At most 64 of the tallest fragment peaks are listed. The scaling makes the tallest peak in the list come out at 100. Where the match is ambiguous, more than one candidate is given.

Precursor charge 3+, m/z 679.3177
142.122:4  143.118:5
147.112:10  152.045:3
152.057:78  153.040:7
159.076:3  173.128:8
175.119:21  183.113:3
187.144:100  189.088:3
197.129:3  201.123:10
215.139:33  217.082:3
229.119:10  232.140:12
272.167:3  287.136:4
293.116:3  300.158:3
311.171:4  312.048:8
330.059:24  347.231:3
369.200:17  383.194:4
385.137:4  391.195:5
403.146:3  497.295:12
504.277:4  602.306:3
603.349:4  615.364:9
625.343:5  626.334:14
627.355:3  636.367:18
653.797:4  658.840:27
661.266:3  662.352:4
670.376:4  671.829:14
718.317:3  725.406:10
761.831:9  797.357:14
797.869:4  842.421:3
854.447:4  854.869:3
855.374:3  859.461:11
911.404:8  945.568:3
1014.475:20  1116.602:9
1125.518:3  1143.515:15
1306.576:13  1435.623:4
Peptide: TLLDASEYEC(+57.02)EVEKHGR
Posterior probability: 0.99
Formula: C85H134N24O32S
Calculated mass: 2034.9317 Da
Explained intensity: 54%
Protein: Band 4.1-like protein 1 (EPB41L1, Q9H4G0)
Position in protein: 102-118
Ion assignments: 159.076 -> int. AS | 175.119 -> y1 | 187.144 -> a2 | 189.088 -> int. SE-CO | 197.129 -> b2-H2O | 201.123 -> int. LD-CO | 215.139 -> b2 | 217.082 -> int. SE | 229.119 -> int. LD | 232.140 -> y2 | 369.200 -> y3 | 403.146 -> int. DASE | 497.295 -> y4 | 626.334 -> y5 | 653.797 -> y10^2+ | 718.317 -> y11^2+ | 725.406 -> y6 | 761.831 -> y12^2+ | 797.357 -> y13^2+ | 854.447 -> y7 | 854.869 -> y14^2+ | 855.374 -> y14^2+ isotope | 911.404 -> y15^2+ | 1014.475 -> y8 | 1125.518 -> y9-H2O | 1143.515 -> y9 | 1306.576 -> y10 | 1435.623 -> y11

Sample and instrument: Sample from Homo sapiens. Conditions of this sample: material: lung tissue; clinical group: lung squamous cell carcinoma tumor; method: label-free LC-MS/MS, Q Exactive, basic reversed-phase fractionation; fraction: bRPLC fraction 05. Fragmentation was carried out by HCD.